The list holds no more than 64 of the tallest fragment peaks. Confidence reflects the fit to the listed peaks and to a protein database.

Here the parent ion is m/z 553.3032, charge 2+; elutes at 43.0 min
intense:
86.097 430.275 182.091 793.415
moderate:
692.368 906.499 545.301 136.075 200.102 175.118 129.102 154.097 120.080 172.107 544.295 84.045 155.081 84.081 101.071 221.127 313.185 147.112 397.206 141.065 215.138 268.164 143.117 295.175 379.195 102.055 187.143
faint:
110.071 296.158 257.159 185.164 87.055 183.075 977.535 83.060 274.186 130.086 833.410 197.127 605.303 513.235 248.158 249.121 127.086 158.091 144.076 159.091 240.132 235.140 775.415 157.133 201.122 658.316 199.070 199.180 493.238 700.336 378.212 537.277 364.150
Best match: QAITFDGVVR
Match probability: 99%
Other contenders: -
Modifications: none
Elemental formula: C49H80N14O15
Mass error: -0.8 ppm
Matched intensity: 70%
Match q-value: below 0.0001
Order not fixed by the main ion series: G7-V8
Annotated peaks:
m/z 175.118: y1
m/z 274.186: y2
m/z 430.275: y4
m/z 545.301: y5
m/z 692.368: y6
m/z 793.415: y7
m/z 906.499: y8
m/z 977.535: y9
m/z 200.102: b2
m/z 313.185: b3
m/z 158.091: y1-NH3
m/z 257.159: y2-NH3
m/z 182.091: b2-H2O
m/z 183.075: b2-NH3
m/z 295.175: b3-H2O
m/z 296.158: b3-NH3
m/z 658.316: b6-H2O
m/z 101.071: a1
m/z 172.107: a2
m/z 544.295: precursor-H2O^2
m/z 187.143: internal-IT-CO
m/z 197.127: internal-IT-H2O
m/z 215.138: internal-IT
m/z 221.127: internal-TF-CO
m/z 249.121: internal-TF
m/z 364.150: internal-TFD
m/z 84.045: immonium Q-NH3
m/z 86.097: immonium L/I
m/z 120.080: immonium F

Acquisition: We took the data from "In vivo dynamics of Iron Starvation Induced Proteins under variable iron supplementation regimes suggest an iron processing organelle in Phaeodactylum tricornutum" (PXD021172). Species: Phaeodactylum tricornutum. Sample details: material: cells. The digestion used trypsin. Spectra from Q Exactive Plus.